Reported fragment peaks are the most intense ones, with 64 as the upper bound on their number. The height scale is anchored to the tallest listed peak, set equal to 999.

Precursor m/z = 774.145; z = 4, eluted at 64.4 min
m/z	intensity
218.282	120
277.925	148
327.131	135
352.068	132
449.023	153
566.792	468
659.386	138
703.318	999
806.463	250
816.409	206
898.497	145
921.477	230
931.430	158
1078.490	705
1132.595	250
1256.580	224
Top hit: SNMTSTNQHVRPPPILTSPNDFLNWVK - possible, 60%
Precursor neutral mass: 3092.551 Da
Peak identities:
327.131: int PND
566.792: y9^2+
659.386: y5
806.463: y6
921.477: y7
1132.595: y9
1256.580: b11

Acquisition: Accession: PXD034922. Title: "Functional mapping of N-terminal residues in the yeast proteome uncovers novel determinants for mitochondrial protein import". The biological source of the sample is Saccharomyces cerevisiae. The study tests whether N-terminal acetyltransferases NatA, NatB and NatC bind translating ribosomes that make specific sets of proteins, especially mitochondrial precursors for NatC. Protein A-tagged catalytic subunits (Ard1p, Nat3p, Mak3p) were immunoprecipitated by selective translating ribosome affinity purification, with an untagged strain as control. Co-purified proteins were identified by label-free LC-MS/MS in two independent experiments. Sample details: strain: BY4741; material: cells; genotype: NAT3-protein A tagged; treatment: bait Nat3p (NatB); extract: IgG affinity purification of translating ribosomes (sel-TRAP). Enzyme: trypsin. Acquisition: HCD on Q Exactive.